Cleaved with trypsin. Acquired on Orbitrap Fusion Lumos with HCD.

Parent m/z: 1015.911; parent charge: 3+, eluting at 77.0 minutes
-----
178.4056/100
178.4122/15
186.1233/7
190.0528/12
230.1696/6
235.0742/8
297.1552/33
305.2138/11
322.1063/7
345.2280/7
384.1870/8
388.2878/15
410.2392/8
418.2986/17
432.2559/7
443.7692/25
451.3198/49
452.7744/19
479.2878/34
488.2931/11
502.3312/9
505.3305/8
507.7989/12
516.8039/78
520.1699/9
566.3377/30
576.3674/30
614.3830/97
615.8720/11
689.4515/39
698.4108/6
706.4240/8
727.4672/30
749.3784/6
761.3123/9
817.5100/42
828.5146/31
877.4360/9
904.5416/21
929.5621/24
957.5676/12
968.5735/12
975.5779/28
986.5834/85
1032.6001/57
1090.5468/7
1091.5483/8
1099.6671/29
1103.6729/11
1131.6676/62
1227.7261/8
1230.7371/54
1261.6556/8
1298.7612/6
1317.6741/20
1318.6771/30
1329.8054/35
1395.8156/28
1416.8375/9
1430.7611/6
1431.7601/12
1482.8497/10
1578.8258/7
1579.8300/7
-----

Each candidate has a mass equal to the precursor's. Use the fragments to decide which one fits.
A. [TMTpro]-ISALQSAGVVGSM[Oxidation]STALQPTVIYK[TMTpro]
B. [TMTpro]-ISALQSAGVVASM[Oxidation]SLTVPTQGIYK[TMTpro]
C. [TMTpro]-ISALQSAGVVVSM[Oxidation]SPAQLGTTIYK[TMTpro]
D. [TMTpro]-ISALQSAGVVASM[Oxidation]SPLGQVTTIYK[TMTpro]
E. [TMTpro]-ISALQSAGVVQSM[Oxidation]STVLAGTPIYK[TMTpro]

C, which is [TMTpro]-ISALQSAGVVVSM[Oxidation]SPAQLGTTIYK[TMTpro].

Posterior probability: 99%
Fragment assignments: 614.3830 -> y2+, 986.5834 -> y6+, 1131.6676 -> b9+, 1032.6001 -> b8+, 1230.7371 -> b10+, 451.3198 -> y1+, 817.5100 -> b5+, 689.4515 -> b4+, 1329.8054 -> b11+, 297.1552 -> internal PAQ, 828.5146 -> y4+, 727.4672 -> y3+, 576.3674 -> b3+, 1099.6671 -> y7+, 1395.8156 -> y10+, 975.5779 -> b7+, 929.5621 -> y5+, 904.5416 -> b6+, 418.2986 -> b1+, 968.5735 -> y6-H2O+, 957.5676 -> b7-H2O+, 1103.6729 -> a9+, 305.2138 -> cleaved tag, 1482.8497 -> y11+, 1416.8375 -> b12+, 1227.7261 -> y8+, 384.1870 -> internal SPAQ, 235.0742 -> internal SM[Oxidation], 410.2392 -> internal PAQL, 505.3305 -> b2+, 322.1063 -> internal SM[Oxidation]S, 1298.7612 -> y9+, 698.4108 -> y10++